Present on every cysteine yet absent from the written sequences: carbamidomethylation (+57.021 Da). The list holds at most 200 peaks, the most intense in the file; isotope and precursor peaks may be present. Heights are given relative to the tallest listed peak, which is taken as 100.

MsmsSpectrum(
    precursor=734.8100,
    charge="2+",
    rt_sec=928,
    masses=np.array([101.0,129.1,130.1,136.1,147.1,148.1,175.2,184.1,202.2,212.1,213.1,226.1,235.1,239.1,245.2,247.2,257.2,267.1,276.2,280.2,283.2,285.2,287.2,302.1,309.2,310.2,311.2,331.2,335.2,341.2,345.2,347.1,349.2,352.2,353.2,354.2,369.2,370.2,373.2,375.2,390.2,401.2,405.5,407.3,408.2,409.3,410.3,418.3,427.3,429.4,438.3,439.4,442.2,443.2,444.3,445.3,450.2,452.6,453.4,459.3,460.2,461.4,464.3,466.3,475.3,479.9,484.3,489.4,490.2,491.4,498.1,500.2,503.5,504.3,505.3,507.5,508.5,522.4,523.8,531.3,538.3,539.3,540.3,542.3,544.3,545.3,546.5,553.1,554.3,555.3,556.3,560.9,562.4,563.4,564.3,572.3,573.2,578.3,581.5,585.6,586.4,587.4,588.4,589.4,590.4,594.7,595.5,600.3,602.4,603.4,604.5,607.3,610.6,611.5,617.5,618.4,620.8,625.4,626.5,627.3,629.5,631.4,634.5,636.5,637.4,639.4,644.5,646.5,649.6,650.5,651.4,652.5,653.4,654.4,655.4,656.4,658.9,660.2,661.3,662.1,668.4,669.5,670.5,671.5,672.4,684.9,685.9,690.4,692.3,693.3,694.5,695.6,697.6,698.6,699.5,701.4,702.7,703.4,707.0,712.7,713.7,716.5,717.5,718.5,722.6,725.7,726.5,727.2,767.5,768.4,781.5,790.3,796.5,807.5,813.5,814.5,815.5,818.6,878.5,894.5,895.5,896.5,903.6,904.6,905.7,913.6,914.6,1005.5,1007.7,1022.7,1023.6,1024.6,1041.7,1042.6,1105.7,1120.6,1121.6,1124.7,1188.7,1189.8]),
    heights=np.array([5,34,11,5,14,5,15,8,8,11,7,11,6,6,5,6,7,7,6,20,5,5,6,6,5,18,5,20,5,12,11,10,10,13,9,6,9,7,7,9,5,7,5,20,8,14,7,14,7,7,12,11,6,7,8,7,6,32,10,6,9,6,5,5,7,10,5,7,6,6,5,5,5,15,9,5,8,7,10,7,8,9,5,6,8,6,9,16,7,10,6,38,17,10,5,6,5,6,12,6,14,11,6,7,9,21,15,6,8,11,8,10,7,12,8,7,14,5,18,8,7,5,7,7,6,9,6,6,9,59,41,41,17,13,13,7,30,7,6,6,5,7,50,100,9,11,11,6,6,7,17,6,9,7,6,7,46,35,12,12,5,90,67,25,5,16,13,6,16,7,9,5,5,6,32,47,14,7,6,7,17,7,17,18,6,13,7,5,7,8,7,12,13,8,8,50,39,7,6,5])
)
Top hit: GGSM[+15.9949]PQQDAGDYAR (99%)
Chemical formula: C58H89N19O24S
Error: +0.4 ppm
Explained intensity: 14%
Bond coverage: 8 of 13
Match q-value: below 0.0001
Protein's organism: Toxoplasma gondii
Measured neutral mass: 1467.605 Da
Peak assignments:
mz,ion
136.1,imm Y
175.2,y1
202.2,b3
331.2,b4-H2O
349.2,b4
409.3,y3
418.3,a5
546.5,a6
560.9,y10²⁺
581.5,y5
652.5,y6
653.4,y6+i
767.5,y7
768.4,y7+i
895.5,y8
896.5,y8+i
1005.5,y9-H2O
1120.6,y10
1121.6,y10+i

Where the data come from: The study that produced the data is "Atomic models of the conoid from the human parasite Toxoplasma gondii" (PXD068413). The biological material was derived from Toxoplasma gondii. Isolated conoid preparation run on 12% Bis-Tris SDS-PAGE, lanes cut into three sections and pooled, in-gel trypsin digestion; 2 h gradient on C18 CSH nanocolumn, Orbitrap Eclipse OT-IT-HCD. The peptides come from proteins digested with trypsin. The peptides were measured on Orbitrap Eclipse. Fragment m/z values are accurate only to about 0.5.